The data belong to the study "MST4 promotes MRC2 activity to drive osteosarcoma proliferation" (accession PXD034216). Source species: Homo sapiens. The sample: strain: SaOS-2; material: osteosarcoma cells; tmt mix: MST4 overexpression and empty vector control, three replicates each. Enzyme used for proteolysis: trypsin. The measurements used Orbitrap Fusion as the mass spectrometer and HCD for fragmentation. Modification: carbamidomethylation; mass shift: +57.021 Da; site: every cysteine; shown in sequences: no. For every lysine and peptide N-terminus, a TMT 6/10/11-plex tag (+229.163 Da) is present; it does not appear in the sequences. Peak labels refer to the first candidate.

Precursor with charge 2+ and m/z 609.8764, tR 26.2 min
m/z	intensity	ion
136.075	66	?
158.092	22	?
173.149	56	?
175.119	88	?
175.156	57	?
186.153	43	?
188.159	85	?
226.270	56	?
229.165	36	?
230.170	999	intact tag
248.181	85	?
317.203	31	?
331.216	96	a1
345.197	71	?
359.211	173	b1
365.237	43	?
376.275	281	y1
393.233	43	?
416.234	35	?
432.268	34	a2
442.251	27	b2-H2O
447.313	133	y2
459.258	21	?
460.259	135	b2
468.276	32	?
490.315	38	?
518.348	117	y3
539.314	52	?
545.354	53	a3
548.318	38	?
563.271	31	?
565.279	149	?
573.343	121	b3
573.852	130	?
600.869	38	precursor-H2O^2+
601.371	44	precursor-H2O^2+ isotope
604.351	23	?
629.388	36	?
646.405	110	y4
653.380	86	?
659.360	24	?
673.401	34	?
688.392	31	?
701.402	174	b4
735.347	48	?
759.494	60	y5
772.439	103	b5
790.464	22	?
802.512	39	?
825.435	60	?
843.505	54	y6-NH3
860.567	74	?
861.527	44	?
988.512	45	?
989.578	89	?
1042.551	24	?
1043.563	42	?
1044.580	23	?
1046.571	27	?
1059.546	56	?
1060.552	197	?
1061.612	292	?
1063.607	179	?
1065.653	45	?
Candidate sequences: {"ETIQAAK": "99%"}
Molecular formula: C48[13C]8H97N11[15N]2O16
Mass error: -0.2 ppm
Bonds covered: 6 of 6
Measured neutral mass: 1217.738 Da
Residues whose order the peaks leave open: none